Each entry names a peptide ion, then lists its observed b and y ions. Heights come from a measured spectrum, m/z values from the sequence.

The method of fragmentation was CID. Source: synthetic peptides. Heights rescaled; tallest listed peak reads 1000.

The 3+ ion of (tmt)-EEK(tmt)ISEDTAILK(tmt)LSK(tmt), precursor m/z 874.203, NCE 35
- {359.213, 103} b1
- {376.276, 846} y1
- {423.260, 51} b3^2+
- {463.308, 410} y2
- {467.328, 154} y4^2+
- {479.802, 26} b4^2+
- {488.255, 103} b2
- {523.318, 51} b5^2+
- {523.871, 308} y5^2+
- {576.392, 436} y3
- {580.413, 282} y6^2+
- {587.840, 179} b6^2+
- {615.931, 128} y7^2+
- {645.353, 897} b7^2+
- {666.455, 1000} y8^2+
- {695.877, 410} b8^2+
- {723.968, 179} y9^2+
- {731.396, 795} b9^2+
- {787.938, 692} b10^2+
- {832.006, 513} y11^2+
- {844.480, 641} b11^2+
- {845.513, 872} b3
- {888.548, 179} y12^2+
- {933.650, 539} y4
- {958.597, 231} b4
- {1023.109, 718} b12^2+
- {1045.629, 205} b5
- {1046.734, 539} y5
- {1067.177, 308} y13^2+
- {1079.651, 641} b13^2+
- {1123.167, 513} b14^2+
- {1131.698, 154} y14^2+
- {1159.818, 179} y6
- {1174.672, 256} b6
- {1230.855, 231} y7
- {1289.699, 718} b7
- {1331.903, 256} y8
- {1390.747, 77} b8
- {1446.930, 103} y9
- {1461.784, 77} b9
- {1574.868, 154} b10
- {1575.972, 103} y10
- {1687.952, 77} b11

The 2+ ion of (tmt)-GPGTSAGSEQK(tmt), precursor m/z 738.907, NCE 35
- {287.192, 193} b1
- {376.276, 281} y1
- {384.244, 70} b2
- {441.266, 88} b3
- {468.253, 18} y7^2+
- {504.334, 333} y2
- {518.777, 35} y8^2+
- {542.314, 193} b4
- {595.814, 333} y10^2+
- {629.346, 298} b5
- {633.377, 140} y3
- {700.383, 211} b6
- {720.409, 1000} y4
- {757.404, 70} b7
- {777.430, 404} y5
- {844.436, 88} b8
- {848.468, 246} y6
- {935.500, 281} y7
- {973.479, 404} b9
- {1036.547, 140} y8
- {1093.569, 35} y9
- {1101.537, 175} b10
- {1190.621, 351} y10

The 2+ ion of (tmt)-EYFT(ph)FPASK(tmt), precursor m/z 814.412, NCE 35
- {359.213, 80} b1
- {376.276, 160} y1
- {463.308, 90} y2
- {522.276, 100} b2
- {534.345, 20} y3
- {631.398, 700} y4
- {669.345, 150} b3
- {778.466, 1000} y5
- {850.359, 20} b4
- {959.480, 30} y6
- {997.427, 40} b5
- {1106.548, 20} y7
- {1165.517, 20} b7
- {1252.549, 20} b8
- {1269.612, 40} y8